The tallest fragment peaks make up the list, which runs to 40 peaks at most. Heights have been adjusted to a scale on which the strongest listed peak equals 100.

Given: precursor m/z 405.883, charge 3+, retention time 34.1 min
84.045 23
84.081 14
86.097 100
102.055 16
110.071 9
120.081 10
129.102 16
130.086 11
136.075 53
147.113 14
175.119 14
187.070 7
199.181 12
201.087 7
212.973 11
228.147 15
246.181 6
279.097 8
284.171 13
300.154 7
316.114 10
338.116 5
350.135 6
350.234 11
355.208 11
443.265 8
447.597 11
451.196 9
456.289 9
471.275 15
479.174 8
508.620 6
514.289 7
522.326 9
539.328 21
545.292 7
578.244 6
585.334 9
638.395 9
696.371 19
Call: YDAEVVAIAHK (prob. 0.99)
Chemical formula: C55H86N14O17 | Calculated monoisotopic mass: 1214.6295 Da | Intensity explained: 66% | Bonds covered: 8 of 10 | Protein match: Myosis regulating glycosidase (MYORG, A0A3Q1LLJ8) | Position in protein: 637-647 | Precursor neutral mass: 1214.627 Da | Stretches of unproven order: Y1-D2, A7-I8
What each peak is:
  84.045 imm(E-H2O)
  84.081 imm(K-NH3)
  86.097 imm(L/I)
  102.055 imm(E)
  110.071 imm(H)
  129.102 y1-H2O
  130.086 y1-NH3
  136.075 imm(Y)
  147.113 y1
  187.070 internal DA
  201.087 internal AE
  279.097 b2
  284.171 y2
  300.154 internal AEV
  316.114 internal DAE
  350.135 b3
  355.208 y3
  479.174 b4
  539.328 y5
  578.244 b5
  638.395 y6

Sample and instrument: This sample is of Bos taurus origin. Sample conditions: strain: German Holstein; material: kidney cortex and medulla; medium: total mixed ration, 15% crude protein. The proteins were cleaved with trypsin. Spectra from Q Exactive HF.